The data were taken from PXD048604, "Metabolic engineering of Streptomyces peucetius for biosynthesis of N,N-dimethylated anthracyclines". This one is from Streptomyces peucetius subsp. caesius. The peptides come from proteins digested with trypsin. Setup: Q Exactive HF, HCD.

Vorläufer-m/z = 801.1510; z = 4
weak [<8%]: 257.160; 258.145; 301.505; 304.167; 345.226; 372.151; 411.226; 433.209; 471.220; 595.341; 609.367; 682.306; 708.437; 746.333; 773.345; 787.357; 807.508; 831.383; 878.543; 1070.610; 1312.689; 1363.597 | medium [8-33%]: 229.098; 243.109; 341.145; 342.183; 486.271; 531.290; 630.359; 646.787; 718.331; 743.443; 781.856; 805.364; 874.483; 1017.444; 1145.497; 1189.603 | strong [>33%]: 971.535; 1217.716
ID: RAQSSGMSPDQFAQAVVEGGQVPMLVGEVAR
Confidence: 99%
PTMs: none
Elemental formula: C135H221N41O45S2
Calculated mass: 3200.5707 Da
Matched intensity: 73%
Bonds covered: 17 of 30
From protein: Trigger factor (tig, A0ABY6I559)
Location: 381-411
Protein's organism: Streptomyces peucetius
Interpreted peaks: 345.226 is y3; 531.290 is y5; 630.359 is y6; 743.443 is y7; 874.483 is y8; 971.535 is y9; 486.271 is y9 2+; 1070.610 is y10; 1312.689 is y13; 718.331 is b7; 805.364 is b8; 1017.444 is b10; 1145.497 is b11; 646.787 is b12 2+; 1363.597 is b13; 682.306 is b13 2+; 746.333 is b14 2+; 781.856 is b15 2+; 831.383 is b16 2+; 787.357 is b8-H2O; 773.345 is b15-NH3 2+; 243.109 is internal GGQ; 341.145 is internal PDQ; 342.183 is internal PML; 372.151 is internal EGGQ